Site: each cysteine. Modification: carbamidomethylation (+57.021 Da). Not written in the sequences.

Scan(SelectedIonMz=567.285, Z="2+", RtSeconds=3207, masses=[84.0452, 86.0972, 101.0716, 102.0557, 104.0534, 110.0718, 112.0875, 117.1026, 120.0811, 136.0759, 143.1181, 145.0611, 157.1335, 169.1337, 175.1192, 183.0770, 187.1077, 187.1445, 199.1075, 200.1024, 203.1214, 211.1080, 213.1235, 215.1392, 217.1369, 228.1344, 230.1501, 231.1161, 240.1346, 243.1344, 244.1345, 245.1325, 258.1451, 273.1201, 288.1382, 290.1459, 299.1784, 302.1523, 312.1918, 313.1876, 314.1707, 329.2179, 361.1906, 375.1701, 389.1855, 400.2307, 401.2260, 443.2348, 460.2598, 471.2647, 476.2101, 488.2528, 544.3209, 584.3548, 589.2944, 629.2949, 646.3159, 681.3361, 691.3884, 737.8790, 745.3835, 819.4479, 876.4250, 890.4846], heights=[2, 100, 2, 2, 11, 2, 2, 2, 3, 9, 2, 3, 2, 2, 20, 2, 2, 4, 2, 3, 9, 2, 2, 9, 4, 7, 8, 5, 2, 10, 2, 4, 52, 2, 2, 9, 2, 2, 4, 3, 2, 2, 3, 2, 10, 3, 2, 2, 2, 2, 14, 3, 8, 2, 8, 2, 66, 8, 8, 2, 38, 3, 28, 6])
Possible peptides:
1) SGIMVGLGEDR 99%
Mods: none
Elemental formula: C46H80N14O17S
Intensity explained: 78%
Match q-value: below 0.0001
Protein match: Lipoyl synthase (lipA, A1B1T3)
Order not shown by the fragments: S1-G2, G8-E9
Assignments:
| m/z | ion |
|---|---|
| 84.05 | E-H2O immonium |
| 86.10 | L/I immonium |
| 102.06 | E immonium |
| 104.05 | M immonium |
| 112.09 | R-NH3 immonium |
| 145.06 | b2 |
| 175.12 | y1 |
| 203.12 | int(MV-CO) |
| 217.14 | int(IM-CO) |
| 228.13 | int(GLG) |
| 230.15 | a3 |
| 231.12 | int(MV) |
| 240.13 | b3-H2O |
| 245.13 | int(IM) |
| 258.15 | b3 |
| 273.12 | y2-NH3 |
| 288.14 | int(MVG) |
| 290.15 | y2 |
| 302.15 | int(GIM) |
| 361.19 | a4 |
| 389.19 | b4 |
| 460.26 | a5 |
| 476.21 | y4 |
| 488.25 | b5 |
| 589.29 | y5 |
| 629.29 | y6-NH3 |
| 646.32 | y6 |
| 745.38 | y7 |
| 876.43 | y8 |

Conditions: Sampled organism(s): Paracoccus denitrificans PD1222. The study asks how marine Proteobacteria assimilate glyoxylate derived from glycolate, and proposes the β-hydroxyaspartate cycle. The proteome of Paracoccus denitrificans grown on glycolate was compared with growth on succinate, with four replicate cultures per carbon source. Recorded for this sample: strain: PD1222; material: cells; time: mid-exponential phase; extract: SDS lysate, tryptic peptides (SP3). The proteins underwent trypsin digestion. Note that the instrument was Q Exactive.